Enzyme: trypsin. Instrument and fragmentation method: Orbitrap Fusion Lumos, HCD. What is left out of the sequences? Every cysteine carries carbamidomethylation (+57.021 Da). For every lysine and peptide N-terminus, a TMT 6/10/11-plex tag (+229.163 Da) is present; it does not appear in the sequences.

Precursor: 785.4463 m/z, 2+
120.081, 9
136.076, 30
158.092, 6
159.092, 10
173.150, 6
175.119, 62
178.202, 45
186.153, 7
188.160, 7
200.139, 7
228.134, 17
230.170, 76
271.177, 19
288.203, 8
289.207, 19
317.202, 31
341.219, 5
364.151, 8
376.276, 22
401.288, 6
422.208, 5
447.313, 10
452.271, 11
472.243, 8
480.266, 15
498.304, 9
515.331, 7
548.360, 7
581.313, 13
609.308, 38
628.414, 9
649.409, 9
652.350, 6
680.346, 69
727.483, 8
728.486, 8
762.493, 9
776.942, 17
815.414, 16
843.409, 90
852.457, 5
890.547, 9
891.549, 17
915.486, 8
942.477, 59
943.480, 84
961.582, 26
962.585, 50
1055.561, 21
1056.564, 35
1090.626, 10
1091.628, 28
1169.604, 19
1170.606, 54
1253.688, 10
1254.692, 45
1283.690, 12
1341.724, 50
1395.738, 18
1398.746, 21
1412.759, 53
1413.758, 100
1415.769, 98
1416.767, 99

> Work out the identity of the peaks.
{"y1": 175.12, "y2": 288.20, "y3": 401.29, "y4": 515.33, "y5": 628.41, "y6": 727.48, "y7": 890.55, "y8": 961.58, "y9": 1090.63, "y10": 1253.69, "b1": 317.20, "b2": 480.27, "b3": 609.31, "b4": 680.35, "b5": 843.41, "b6": 942.48, "b7": 1055.56, "b8": 1169.60, "y1-17": 158.09, "y2-17": 271.18, "y4-17": 498.30, "a1": 289.21, "a2": 452.27, "a3": 581.31, "a4": 652.35, "a5": 815.41, "internal LNI": 341.22, "internal YEA": 364.15, "Imm-Y": 136.08, "intact tag": 230.17}

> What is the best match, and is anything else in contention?
SYEAYVLNIIR
Confidence: 0.99

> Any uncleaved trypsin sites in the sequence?
None present.